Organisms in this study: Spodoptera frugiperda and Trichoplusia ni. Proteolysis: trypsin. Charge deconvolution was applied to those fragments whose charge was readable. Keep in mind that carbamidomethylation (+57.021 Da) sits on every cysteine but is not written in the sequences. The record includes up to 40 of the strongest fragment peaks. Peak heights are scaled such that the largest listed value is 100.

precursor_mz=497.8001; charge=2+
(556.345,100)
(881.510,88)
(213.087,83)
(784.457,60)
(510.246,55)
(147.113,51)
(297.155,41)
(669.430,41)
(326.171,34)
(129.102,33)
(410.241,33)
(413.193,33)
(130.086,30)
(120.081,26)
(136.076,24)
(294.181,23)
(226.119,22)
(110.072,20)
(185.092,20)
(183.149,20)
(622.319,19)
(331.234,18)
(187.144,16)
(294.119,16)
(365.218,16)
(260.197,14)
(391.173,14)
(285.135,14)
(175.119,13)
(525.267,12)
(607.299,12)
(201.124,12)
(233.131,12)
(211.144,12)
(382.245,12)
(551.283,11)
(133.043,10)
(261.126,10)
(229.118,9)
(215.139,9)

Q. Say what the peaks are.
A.
  556.345 y5
  881.510 y8
  213.087 internal PD
  784.457 y7
  147.113 y1
  297.155 internal PQA
  669.430 y6
  326.171 b3
  129.102 y1-H2O
  410.241 internal LPQA
  130.086 y1-NH3
  226.119 internal PQ
  185.092 internal PD-CO
  183.149 a2
  622.319 internal PDLPQA
  331.234 y3
  260.197 y2
  201.124 internal DL-CO
  211.144 b2
  551.283 internal PDLPQ
  229.118 internal DL

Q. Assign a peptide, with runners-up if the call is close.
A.
* LPDLPQAIK, 99%